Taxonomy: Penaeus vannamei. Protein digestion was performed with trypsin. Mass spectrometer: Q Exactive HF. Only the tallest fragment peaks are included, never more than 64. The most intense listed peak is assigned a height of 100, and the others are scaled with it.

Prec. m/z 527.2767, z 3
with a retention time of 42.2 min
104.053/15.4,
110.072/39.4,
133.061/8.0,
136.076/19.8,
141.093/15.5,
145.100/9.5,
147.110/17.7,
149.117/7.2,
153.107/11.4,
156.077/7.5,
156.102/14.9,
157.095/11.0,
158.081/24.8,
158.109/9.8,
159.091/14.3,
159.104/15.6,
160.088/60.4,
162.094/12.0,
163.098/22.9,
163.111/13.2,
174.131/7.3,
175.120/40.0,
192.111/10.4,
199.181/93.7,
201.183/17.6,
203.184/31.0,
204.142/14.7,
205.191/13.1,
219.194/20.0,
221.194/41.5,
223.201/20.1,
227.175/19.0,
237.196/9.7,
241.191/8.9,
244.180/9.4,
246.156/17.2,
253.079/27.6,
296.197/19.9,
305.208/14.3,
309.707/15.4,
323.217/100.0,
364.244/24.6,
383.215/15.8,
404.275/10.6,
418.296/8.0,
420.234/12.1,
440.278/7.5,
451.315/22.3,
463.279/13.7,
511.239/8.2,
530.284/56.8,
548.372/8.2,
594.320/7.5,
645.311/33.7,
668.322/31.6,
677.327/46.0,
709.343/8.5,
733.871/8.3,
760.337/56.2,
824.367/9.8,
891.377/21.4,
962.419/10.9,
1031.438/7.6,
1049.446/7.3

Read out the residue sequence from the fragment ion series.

The 3+ precursor at m/z 527.2767 corresponds to a neutral mass of 1578.808 Da.

Start at 19.018 (water plus a proton) and follow the y series from the C-terminus:
y1 175.120: +156.102 = R
y2 246.156: +71.036 = A
y3 383.215: +137.059 = H
y4 530.284: +147.069 = F
y5 645.311: +115.027 = D
y6 760.337: +115.026 = D
y7 891.377: +131.040 = M
y8 962.419: +71.042 = A
y9 1049.446: +87.027 = S
Step from the last y ion to MH+: 530.37 = a gap consistent with L/I + L/I, after taking off the terminal +304.21

Together the steps give <530.37>SAMDDFHAR, with each open stretch written as its mass.

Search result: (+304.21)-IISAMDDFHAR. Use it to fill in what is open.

(+304.21)-II weighs 530.373, for the gap of 530.37.
Peptide mass: 1578.813 Da (calculated).

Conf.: 99%
Matched peaks: y1 (175.120), y2 (246.156), y3 (383.215), y3(2+) (192.111), y4 (530.284), y5 (645.311), y6 (760.337), y7 (891.377), y8 (962.419), y9 (1049.446), b1 (418.296), y9-H2O (1031.438), immonium M (104.053), immonium H (110.072)